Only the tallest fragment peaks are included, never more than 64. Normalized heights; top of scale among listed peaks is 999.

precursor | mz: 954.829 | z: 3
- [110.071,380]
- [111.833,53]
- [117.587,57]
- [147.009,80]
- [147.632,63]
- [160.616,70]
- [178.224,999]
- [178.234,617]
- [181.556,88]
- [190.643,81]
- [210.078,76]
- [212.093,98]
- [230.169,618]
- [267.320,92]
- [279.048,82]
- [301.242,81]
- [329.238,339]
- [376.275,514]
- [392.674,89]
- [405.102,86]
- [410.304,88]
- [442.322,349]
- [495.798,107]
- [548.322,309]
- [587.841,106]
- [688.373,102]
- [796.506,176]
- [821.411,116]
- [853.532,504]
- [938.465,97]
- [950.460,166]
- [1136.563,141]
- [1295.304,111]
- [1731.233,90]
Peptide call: (+229.16)-VLPSGIGHTTNC(+57.02)FLSVEGTDGDK(+229.16)
Match confidence: 90%
Molecular formula: C118[13C]8H202N30[15N]2O41S | Share of listed intensity explained: 56% | Bonds covered: 10 of 22
Assigned peaks: y1 at 376.275 | y3 at 548.322 | y6 at 821.411 | y7 at 950.460 | y9 at 1136.563 | b1 at 329.238 | b2 at 442.322 | b6 at 796.506 | b7 at 853.532 | b8^2 at 495.798 | b10-H2O^2 at 587.841 | a1 at 301.242 | H immonium at 110.071 | intact tag at 230.169

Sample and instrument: Origin (species): Rattus norvegicus. Protease used: trypsin. Spectra were acquired by HCD fragmentation; the instrument was Q Exactive.